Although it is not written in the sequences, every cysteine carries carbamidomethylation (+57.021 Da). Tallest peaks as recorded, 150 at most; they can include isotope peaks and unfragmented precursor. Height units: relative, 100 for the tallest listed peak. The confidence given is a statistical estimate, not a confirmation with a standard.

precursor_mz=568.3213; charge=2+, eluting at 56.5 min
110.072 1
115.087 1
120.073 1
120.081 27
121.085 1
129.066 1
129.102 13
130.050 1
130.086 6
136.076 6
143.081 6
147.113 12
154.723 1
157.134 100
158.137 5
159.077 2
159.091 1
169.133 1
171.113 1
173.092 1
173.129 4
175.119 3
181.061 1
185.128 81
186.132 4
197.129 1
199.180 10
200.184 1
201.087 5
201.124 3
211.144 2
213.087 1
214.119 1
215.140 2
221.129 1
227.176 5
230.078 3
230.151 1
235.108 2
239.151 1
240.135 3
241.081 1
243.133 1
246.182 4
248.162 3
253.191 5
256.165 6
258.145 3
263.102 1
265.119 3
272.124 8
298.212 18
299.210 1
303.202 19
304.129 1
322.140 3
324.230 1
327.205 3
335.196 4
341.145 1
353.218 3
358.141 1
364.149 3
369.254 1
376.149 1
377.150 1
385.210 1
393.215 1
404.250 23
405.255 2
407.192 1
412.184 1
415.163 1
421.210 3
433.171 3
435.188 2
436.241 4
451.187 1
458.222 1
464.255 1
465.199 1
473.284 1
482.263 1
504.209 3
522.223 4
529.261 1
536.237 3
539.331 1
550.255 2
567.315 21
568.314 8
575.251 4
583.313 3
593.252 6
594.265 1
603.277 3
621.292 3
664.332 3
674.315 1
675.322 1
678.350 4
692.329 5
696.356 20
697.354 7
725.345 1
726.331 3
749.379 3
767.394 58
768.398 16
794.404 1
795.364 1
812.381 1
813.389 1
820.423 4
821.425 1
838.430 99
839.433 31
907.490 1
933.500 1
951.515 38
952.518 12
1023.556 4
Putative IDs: {"ALIAAEYTGVK": 0.99}
Modified residues: none
Monoisotopic mass: 1134.6285 Da
Intensity explained: 78%
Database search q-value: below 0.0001
Measured neutral mass: 1134.628 Da
Order not shown by the fragments: A1-L2, E6-Y7
Ion assignments:
115.087	int. AA-CO
129.102	y1-H2O+
130.086	y1-NH3+
136.076	Y immonium
143.081	int. AA
147.113	y1+
157.134	a2+
158.137	a2+ isotope
159.077	int. TG
173.092	int. AE-CO
185.128	b2+
186.132	b2+ isotope
199.180	int. LI-CO
200.184	int. LI-CO isotope
201.087	int. AE
227.176	int. LI
240.135	int. TGV-H2O
246.182	y2+
256.165	int. IAA
258.145	int. TGV
265.119	int. YT
272.124	int. AAE
298.212	b3+
303.202	y3+
304.129	int. YTG-H2O
322.140	int. YTG
364.149	int. AEY
369.254	b4+
385.210	int. IAAE
404.250	y4+
405.255	y4+ isotope
421.210	int. YTGV
435.188	int. AAEY
465.199	int. AEYT
678.350	y6-H2O+
696.356	y6+
697.354	y6+ isotope
749.379	y7-H2O+
767.394	y7+
768.398	y7+ isotope
820.423	y8-H2O+
821.425	y8-H2O+ isotope
838.430	y8+
839.433	y8+ isotope
933.500	y9-H2O+
951.515	y9+
952.518	y9+ isotope

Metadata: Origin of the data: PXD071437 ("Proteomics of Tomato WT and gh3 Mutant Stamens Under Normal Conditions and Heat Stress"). Taxon: Solanum lycopersicum. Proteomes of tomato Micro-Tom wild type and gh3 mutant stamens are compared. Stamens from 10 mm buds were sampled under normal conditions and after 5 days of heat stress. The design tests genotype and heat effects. Conditions of this sample: strain: Micro-Tom; material: stamens from 10 mm floral buds. Digestion protease: trypsin. The spectra were recorded on Q Exactive.